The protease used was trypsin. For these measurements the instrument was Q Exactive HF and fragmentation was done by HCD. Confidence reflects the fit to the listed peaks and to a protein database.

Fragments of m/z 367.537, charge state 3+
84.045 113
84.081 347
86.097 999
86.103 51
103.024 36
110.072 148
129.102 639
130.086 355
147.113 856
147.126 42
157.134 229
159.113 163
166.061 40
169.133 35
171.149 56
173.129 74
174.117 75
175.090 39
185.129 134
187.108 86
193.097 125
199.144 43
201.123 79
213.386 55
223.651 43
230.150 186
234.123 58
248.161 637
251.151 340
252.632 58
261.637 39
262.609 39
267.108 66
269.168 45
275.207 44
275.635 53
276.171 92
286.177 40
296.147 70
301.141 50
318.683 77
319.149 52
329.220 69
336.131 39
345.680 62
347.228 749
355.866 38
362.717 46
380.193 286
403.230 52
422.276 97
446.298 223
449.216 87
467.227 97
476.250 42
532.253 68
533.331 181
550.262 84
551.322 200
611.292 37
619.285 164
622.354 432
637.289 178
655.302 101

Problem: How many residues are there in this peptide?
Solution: 10 amino acid residues.

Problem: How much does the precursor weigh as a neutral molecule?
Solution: The expression (m/z − 1.00728) × 3 evaluates to 1099.589 Da.

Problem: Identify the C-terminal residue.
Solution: K (lysine).

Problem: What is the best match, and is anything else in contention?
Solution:
* LHESTSVVTK (99%)

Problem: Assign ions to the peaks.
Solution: y1+ 147.11, y2+ 248.16, y3+ 347.23, y3++ 174.12, y4+ 446.30, y4++ 223.65, y5+ 533.33, b2+ 251.15, b3+ 380.19, b4+ 467.23, b6+ 655.30, y1-H2O+ 129.10, y1-NH3+ 130.09, y2-H2O+ 230.15, y3-H2O+ 329.22, b4-H2O+ 449.22, b5-H2O+ 550.26, b5-H2O++ 275.64, b6-H2O+ 637.29, b6-H2O++ 319.15, internal SV-CO 159.11, internal VV-CO 171.15, internal VT-CO 173.13, internal SV 187.11, internal VV 199.14, internal VT 201.12, internal HE 267.11, internal SVV 286.18, imm(E-H2O) 84.05, imm(K-NH3) 84.08, imm(L/I) 86.10, imm(H) 110.07